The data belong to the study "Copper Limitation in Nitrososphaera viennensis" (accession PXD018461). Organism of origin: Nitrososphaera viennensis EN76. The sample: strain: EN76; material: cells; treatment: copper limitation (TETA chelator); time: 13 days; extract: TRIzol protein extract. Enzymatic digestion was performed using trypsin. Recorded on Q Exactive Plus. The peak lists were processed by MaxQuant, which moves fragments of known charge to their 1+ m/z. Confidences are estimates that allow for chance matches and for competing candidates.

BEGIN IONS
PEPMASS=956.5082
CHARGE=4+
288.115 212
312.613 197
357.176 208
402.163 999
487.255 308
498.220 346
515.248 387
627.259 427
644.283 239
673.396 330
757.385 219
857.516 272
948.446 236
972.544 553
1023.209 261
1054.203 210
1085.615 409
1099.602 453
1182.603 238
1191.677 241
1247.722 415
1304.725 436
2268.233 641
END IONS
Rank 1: TGENIEIESDQLLLATGRVPNSDTLALDLAGVRVDK (0.90)
Theoretical neutral mass: 3822.0011 Da
Explained intensity: 69%
Protein's organism: Nitrososphaera viennensis
Matched peaks: 288.12 -> b3, 357.18 -> ENI internal, 402.16 -> b4, 498.22 -> b5-NH3, 515.25 -> b5, 627.26 -> b6-NH3, 644.28 -> b6, 673.40 -> y6, 757.39 -> b7, 857.52 -> y8, 972.54 -> y9, 1085.62 -> y10, 1247.72 -> y24^2, 2268.23 -> y22